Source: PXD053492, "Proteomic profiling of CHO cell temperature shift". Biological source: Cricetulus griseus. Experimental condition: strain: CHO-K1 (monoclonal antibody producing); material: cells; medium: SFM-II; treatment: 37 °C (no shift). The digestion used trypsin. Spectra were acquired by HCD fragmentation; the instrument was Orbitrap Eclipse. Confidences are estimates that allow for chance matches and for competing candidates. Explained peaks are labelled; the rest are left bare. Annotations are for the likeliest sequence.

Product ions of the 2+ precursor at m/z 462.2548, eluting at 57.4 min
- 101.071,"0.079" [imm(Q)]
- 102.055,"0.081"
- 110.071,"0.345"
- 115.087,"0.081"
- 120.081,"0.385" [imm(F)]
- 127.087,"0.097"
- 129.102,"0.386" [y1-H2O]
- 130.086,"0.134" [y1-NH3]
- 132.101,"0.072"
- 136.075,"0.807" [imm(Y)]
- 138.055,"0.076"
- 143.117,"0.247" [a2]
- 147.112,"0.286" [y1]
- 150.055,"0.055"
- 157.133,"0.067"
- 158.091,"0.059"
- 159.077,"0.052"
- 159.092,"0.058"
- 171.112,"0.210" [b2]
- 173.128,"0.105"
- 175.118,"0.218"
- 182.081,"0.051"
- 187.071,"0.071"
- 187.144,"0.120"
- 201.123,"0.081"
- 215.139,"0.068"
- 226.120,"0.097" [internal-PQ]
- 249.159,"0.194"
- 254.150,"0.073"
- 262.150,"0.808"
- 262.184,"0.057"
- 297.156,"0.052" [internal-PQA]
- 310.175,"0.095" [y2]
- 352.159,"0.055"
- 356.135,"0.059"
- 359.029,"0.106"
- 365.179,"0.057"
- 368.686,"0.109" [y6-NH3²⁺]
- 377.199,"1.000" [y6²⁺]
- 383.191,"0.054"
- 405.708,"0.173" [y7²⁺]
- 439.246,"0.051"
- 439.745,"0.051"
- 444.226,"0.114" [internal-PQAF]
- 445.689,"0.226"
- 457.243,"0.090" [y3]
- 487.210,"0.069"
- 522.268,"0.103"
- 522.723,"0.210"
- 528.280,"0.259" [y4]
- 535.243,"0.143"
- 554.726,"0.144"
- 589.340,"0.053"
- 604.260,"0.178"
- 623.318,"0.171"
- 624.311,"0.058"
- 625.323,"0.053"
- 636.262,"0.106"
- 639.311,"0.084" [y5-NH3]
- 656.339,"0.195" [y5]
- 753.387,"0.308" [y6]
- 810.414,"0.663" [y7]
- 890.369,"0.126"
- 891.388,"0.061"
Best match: LGPQAFYK
Probability: 0.90
Modified residues: none
Molecular formula: C45H66N10O11
Residues the ladder does not order: none